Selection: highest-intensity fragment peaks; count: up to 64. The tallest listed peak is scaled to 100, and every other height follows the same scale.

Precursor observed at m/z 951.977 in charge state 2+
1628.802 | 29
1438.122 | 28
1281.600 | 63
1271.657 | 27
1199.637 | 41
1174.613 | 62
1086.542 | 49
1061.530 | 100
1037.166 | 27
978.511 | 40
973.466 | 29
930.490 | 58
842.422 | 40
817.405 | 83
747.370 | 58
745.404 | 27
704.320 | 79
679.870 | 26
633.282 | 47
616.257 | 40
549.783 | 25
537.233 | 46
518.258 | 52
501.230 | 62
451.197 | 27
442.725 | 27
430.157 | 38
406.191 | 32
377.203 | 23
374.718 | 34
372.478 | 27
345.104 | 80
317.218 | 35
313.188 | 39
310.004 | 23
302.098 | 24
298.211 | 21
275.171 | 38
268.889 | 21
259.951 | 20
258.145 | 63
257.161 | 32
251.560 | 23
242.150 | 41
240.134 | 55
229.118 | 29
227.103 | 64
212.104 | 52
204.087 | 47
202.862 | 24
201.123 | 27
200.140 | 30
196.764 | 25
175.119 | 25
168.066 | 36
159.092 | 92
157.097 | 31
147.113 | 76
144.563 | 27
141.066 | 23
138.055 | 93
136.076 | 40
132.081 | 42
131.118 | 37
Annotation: y_1 at 147.11; y_2 at 275.17; y_4 at 518.26; y_5 at 633.28; y_6 at 704.32; y_7 at 817.41; y_8 at 930.49; y_9 at 1061.53; y_10 at 1174.61; b_2 at 258.15; b_4 at 501.23; b_5 at 616.26; b_7 at 842.42; b_8 at 973.47; b_9 at 1086.54; b_10 at 1199.64; y_2-H2O at 257.16; b_2-H2O at 240.13; internal LLA at 298.21; internal ADQD at 430.16
Peptide matches: {"KEQDDLLMLLADQDQK": "99%"}
Chemical formula: C80H135N21O30S
Measured neutral mass: 1901.939 Da
Order not fixed by the main ion series: K1-E2, Q3-D4, Q13-D14

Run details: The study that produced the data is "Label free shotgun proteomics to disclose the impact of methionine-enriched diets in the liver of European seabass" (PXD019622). Organism: Dicentrarchus labrax. European seabass juveniles were fed plant-based diets with four dietary methionine levels (0.77%, 1%, 1.36% and 1.66% w/w; 1% is the reference diet) for 85 days in triplicate tanks. Liver proteomes of three fish per tank (nine per diet) were compared by label-free shotgun proteomics to assess the hepatic response to methionine supplementation. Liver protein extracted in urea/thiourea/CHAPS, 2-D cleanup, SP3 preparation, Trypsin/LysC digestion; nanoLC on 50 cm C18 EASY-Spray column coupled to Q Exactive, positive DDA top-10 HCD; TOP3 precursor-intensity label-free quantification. Proteins were subjected to digestion with trypsin. Note that the instrument was Q Exactive.